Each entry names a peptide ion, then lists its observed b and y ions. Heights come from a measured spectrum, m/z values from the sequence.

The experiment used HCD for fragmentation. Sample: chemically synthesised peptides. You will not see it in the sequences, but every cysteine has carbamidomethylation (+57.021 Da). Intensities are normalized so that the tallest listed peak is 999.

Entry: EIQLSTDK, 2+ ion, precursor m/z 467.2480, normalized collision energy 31
BEGIN PEAKS
(147.113, 190) "y1"
(243.134, 70) "b2"
(262.140, 290) "y2"
(346.185, 20) "y6++"
(363.187, 310) "y3"
(371.193, 30) "b3"
(450.219, 999) "y4"
(563.304, 729) "y5"
(691.362, 430) "y6"
(804.446, 20) "y7"
END PEAKS

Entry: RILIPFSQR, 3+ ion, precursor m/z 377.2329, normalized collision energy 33
BEGIN PEAKS
(175.119, 280) "y1"
(270.192, 220) "b2"
(303.178, 50) "y2"
(317.669, 150) "y5++"
(383.277, 999) "b3"
(390.210, 500) "y3"
(496.361, 569) "b4"
(537.278, 569) "y4"
(634.331, 589) "y5"
END PEAKS

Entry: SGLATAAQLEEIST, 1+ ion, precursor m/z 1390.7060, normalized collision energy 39
BEGIN PEAKS
(145.061, 57) "b2"
(207.098, 45) "y2"
(258.145, 999) "b3"
(329.182, 601) "b4"
(430.230, 363) "b5"
(501.267, 386) "b6"
(572.304, 352) "b7"
(700.362, 136) "b8"
(813.446, 57) "b9"
END PEAKS

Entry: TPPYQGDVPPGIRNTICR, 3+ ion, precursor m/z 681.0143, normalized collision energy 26
BEGIN PEAKS
(175.119, 28) "y1"
(199.108, 222) "b2"
(587.282, 55) "b5"
(592.322, 111) "y10++"
(641.856, 194) "y11++"
(699.370, 28) "y12++"
(727.880, 250) "y13++"
(791.910, 166) "y14++"
(873.441, 139) "y15++"
(921.968, 999) "y16++"
(970.494, 28) "y17++"
END PEAKS

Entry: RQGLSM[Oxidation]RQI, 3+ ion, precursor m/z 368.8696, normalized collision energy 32
BEGIN PEAKS
(132.102, 40) "y1"
(171.598, 20) "b3++"
(285.167, 190) "b2"
(342.188, 999) "b3"
(382.210, 30) "y6++"
(416.262, 110) "y3"
(423.224, 70) "b7++"
(455.272, 190) "b4"
(487.253, 20) "b8++"
(542.305, 50) "b5"
(563.297, 70) "y4"
(650.329, 140) "y5"
END PEAKS

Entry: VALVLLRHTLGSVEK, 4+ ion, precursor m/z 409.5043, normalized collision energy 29
BEGIN PEAKS
(147.113, 280) "y1"
(171.113, 190) "b2"
(276.155, 190) "y2"
(284.197, 140) "b3"
(375.224, 70) "y3"
(451.273, 40) "y12+++"
(462.256, 20) "y4"
(488.968, 30) "y13+++"
(502.324, 20) "b9++"
(512.647, 90) "y14+++"
(513.788, 70) "y9++"
(519.277, 330) "y5"
(570.330, 310) "y10++"
(626.872, 939) "y11++"
(632.361, 110) "y6"
(676.406, 999) "y12++"
(732.948, 70) "y13++"
(733.409, 70) "y7"
(870.468, 40) "y8"
END PEAKS

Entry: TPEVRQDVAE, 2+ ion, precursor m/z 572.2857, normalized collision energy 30
BEGIN PEAKS
(148.060, 619) "y1"
(199.108, 260) "b2"
(219.098, 819) "y2"
(318.166, 40) "y3"
(328.150, 160) "b3"
(413.706, 999) "b7++"
(427.219, 80) "b4"
(463.241, 669) "b8++"
(498.759, 380) "b9++"
(521.762, 779) "y9++"
(583.320, 40) "b5"
(711.378, 40) "b6"
(717.353, 180) "y6"
(816.421, 220) "y7"
(826.405, 509) "b7"
(925.474, 609) "b8"
(945.464, 420) "y8"
(996.511, 330) "b9"
(1042.516, 150) "y9"
END PEAKS

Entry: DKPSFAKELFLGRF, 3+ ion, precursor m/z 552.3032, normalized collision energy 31
BEGIN PEAKS
(244.129, 140) "b2"
(320.184, 10) "y5++"
(379.209, 160) "y3"
(452.232, 20) "b8++"
(492.293, 210) "y4"
(505.295, 40) "y8++"
(508.774, 20) "b9++"
(540.814, 40) "y9++"
(614.348, 80) "y10++"
(639.361, 270) "y5"
(646.320, 30) "b6"
(657.864, 160) "y11++"
(706.390, 999) "y12++"
(752.445, 170) "y6"
(774.414, 30) "b7"
(881.488, 170) "y7"
(903.457, 10) "b8"
(1009.583, 70) "y8"
(1080.620, 40) "y9"
(1227.688, 20) "y10"
(1314.720, 10) "y11"
END PEAKS

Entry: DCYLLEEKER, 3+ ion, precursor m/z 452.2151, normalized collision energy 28
BEGIN PEAKS
(175.119, 80) "y1"
(276.065, 270) "b2"
(281.153, 60) "y4++"
(304.162, 60) "y2"
(345.674, 90) "y5++"
(402.217, 480) "y6++"
(432.257, 70) "y3"
(439.128, 40) "b3"
(458.759, 529) "y7++"
(540.290, 999) "y8++"
(552.212, 20) "b4"
(561.299, 200) "y4"
(620.306, 80) "y9++"
(690.342, 370) "y5"
(803.426, 450) "y6"
(916.510, 60) "y7"
END PEAKS

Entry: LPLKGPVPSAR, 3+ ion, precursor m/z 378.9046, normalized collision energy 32
BEGIN PEAKS
(175.119, 130) "y1"
(211.144, 130) "b2"
(215.624, 280) "y4++"
(246.156, 40) "y2"
(303.702, 20) "b6++"
(324.228, 10) "b3"
(333.188, 250) "y3"
(406.243, 190) "y8++"
(430.241, 999) "y4"
(462.785, 30) "y9++"
(509.345, 20) "b5"
(511.311, 40) "y10++"
(529.309, 20) "y5"
(626.362, 120) "y6"
(683.383, 360) "y7"
(811.478, 100) "y8"
(924.562, 20) "y9"
END PEAKS

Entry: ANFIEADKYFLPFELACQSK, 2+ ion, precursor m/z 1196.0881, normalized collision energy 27
BEGIN PEAKS
(333.156, 300) "b3"
(522.234, 200) "y4"
(575.282, 100) "b5"
(593.271, 200) "y5"
(706.355, 100) "y6"
(761.346, 200) "b7"
(1052.505, 200) "b9"
(1079.519, 999) "y9"
(1192.603, 200) "y10"
(1199.573, 200) "b10"
(1312.657, 500) "b11"
(1339.672, 200) "y11"
(1502.735, 300) "y12"
(1630.830, 100) "y13"
END PEAKS

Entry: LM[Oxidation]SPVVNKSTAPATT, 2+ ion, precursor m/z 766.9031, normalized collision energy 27
BEGIN PEAKS
(120.066, 50) "y1"
(221.113, 260) "y2"
(261.127, 509) "b2"
(348.159, 410) "b3"
(389.203, 999) "y4"
(460.240, 130) "y5"
(544.280, 90) "b5"
(572.805, 50) "b11++"
(593.327, 60) "y12++"
(621.332, 40) "b12++"
(636.843, 70) "y13++"
(643.348, 150) "b6"
(656.850, 60) "b13++"
(707.374, 170) "b14++"
(757.391, 100) "b7"
(776.415, 90) "y8"
(885.486, 60) "b8"
(890.458, 190) "y9"
(989.526, 180) "y10"
(1073.566, 90) "b10"
(1144.603, 709) "b11"
(1185.647, 330) "y12"
(1272.679, 420) "y13"
(1312.693, 100) "b13"
END PEAKS

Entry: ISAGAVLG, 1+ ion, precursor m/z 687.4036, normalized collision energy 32
BEGIN PEAKS
(189.123, 166) "y2"
(201.123, 180) "b2"
(272.160, 97) "b3"
(288.192, 69) "y3"
(329.182, 180) "b4"
(400.219, 999) "b5"
(499.287, 846) "b6"
(612.372, 69) "b7"
END PEAKS